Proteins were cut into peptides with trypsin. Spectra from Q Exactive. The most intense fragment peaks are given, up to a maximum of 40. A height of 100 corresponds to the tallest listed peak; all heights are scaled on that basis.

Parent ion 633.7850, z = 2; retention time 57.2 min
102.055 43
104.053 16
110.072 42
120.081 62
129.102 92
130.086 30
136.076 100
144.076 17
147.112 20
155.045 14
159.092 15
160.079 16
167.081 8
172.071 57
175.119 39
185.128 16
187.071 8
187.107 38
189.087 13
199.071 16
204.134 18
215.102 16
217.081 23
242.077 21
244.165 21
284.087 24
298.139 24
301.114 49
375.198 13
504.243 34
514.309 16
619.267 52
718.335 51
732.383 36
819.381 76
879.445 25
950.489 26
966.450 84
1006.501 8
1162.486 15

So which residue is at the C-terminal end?
It is arginine (R).

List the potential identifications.
1. NGEFTVDEAER - secure, 99%

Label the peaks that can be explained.
175.119 -> y_1, 375.198 -> y_3, 504.243 -> y_4, 619.267 -> y_5, 718.335 -> y_6, 819.381 -> y_7, 966.450 -> y_8, 172.071 -> b_2, 301.114 -> b_3, 155.045 -> b_2-NH3, 284.087 -> b_3-NH3, 144.076 -> a_2, 187.071 -> int GE, 187.107 -> int VD-CO, 215.102 -> int VD, 102.055 -> imm(E), 120.081 -> imm(F)

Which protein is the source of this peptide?
PIK3AP1 (MEDL_35201, A0A8S3SNU5), residues 483 to 493.

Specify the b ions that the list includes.
b2 and b3.

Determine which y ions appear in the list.
y1, y3, y4, y5, y6, y7 and y8.